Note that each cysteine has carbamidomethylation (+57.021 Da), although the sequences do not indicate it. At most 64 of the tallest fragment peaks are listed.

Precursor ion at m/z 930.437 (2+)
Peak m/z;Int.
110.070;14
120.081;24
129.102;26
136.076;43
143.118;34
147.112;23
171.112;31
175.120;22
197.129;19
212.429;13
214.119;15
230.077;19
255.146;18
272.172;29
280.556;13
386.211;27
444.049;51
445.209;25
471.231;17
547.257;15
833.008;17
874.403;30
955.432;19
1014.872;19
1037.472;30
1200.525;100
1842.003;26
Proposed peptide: GLDNFIYYMLEDNPR [very strong]
PTMs: none
Bonds covered: 8 of 14
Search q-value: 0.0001
Source protein: Glycogen debranching protein GlgX (glgX, A0A0B7GWI8)
Protein positions: 302-316
Stretches of unproven order: G1-L2, D3-F5, M9-D12
Assigned peaks: y1 175.120, y2 272.172, y3 386.211, y7 874.403, y8 1037.472, y9 1200.525, b2 171.112, b5 547.257, y2-NH3 255.146, a2 143.118, DN internal 230.077, imm F 120.081, imm Y 136.076

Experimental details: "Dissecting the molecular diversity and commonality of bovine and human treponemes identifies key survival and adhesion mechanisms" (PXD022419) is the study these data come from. Recorded for this sample: material: cell pellet. Cleavage enzyme: trypsin. Spectrometer: Q Exactive.